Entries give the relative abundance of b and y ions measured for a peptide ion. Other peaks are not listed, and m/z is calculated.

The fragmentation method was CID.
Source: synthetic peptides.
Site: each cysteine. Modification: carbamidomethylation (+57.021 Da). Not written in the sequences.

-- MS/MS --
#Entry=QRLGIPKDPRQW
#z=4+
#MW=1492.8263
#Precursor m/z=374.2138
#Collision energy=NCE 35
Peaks
pic 205.097 / 1 "y(1)"
pic 228.140 / 1 "b(4)^2"
pic 284.682 / 11 "b(5)^2"
pic 285.167 / 5 "b(2)"
pic 293.658 / 18 "y(4)^2"
pic 303.515 / 2 "b(8)^3"
pic 309.500 / 11 "y(7)^3"
pic 351.172 / 2 "y(5)^2"
pic 387.900 / 2 "b(10)^3"
pic 430.586 / 6 "b(11)^3"
pic 454.769 / 10 "b(8)^2"
pic 455.272 / 28 "b(4)"
pic 455.930 / 4 "y(11)^3"
pic 463.746 / 100 "y(7)^2"
pic 548.799 / 2 "y(9)^2"
pic 568.357 / 2 "b(5)"
pic 586.310 / 6 "y(4)"

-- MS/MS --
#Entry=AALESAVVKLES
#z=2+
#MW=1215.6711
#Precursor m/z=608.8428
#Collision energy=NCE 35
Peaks
pic 235.092 / 4 "y(2)"
pic 256.166 / 2 "b(3)"
pic 348.177 / 9 "y(3)"
pic 373.226 / 2 "y(7)^2"
pic 385.208 / 8 "b(4)"
pic 416.742 / 2 "y(8)^2"
pic 435.258 / 7 "b(9)^2"
pic 472.240 / 5 "b(5)"
pic 476.271 / 37 "y(4)"
pic 481.264 / 3 "y(9)^2"
pic 491.800 / 16 "b(10)^2"
pic 537.806 / 9 "y(10)^2"
pic 543.277 / 20 "b(6)"
pic 556.322 / 100 "b(11)^2"
pic 573.324 / 5 "y(11)^2"
pic 575.340 / 24 "y(5)"
pic 642.346 / 25 "b(7)"
pic 674.408 / 37 "y(6)"
pic 741.414 / 41 "b(8)"
pic 745.445 / 9 "y(7)"
pic 832.477 / 15 "y(8)"
pic 869.509 / 21 "b(9)"
pic 961.520 / 6 "y(9)"
pic 982.593 / 32 "b(10)"
pic 1074.604 / 1 "y(10)"
pic 1111.636 / 9 "b(11)"

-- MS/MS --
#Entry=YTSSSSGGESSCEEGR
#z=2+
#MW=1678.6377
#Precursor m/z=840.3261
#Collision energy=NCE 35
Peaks
pic 352.150 / 6 "b(3)"
pic 361.183 / 12 "y(3)"
pic 439.182 / 4 "b(4)"
pic 490.226 / 15 "y(4)"
pic 526.214 / 4 "b(5)"
pic 577.723 / 8 "y(11)^2"
pic 613.246 / 2 "b(6)"
pic 621.239 / 15 "y(12)^2"
pic 650.256 / 27 "y(5)"
pic 664.755 / 11 "y(13)^2"
pic 670.268 / 4 "b(7)"
pic 708.271 / 100 "y(14)^2"
pic 727.289 / 4 "b(8)"
pic 737.288 / 38 "y(6)"
pic 758.794 / 32 "y(15)^2"
pic 824.320 / 77 "y(7)"
pic 856.332 / 8 "b(9)"
pic 943.364 / 12 "b(10)"
pic 953.363 / 17 "y(8)"
pic 1010.384 / 51 "y(9)"
pic 1030.396 / 2 "b(11)"
pic 1067.406 / 76 "y(10)"
pic 1154.438 / 86 "y(11)"
pic 1190.427 / 2 "b(12)"
pic 1241.470 / 60 "y(12)"
pic 1319.469 / 2 "b(13)"
pic 1328.502 / 18 "y(13)"
pic 1415.534 / 25 "y(14)"
pic 1448.512 / 7 "b(14)"
pic 1505.533 / 7 "b(15)"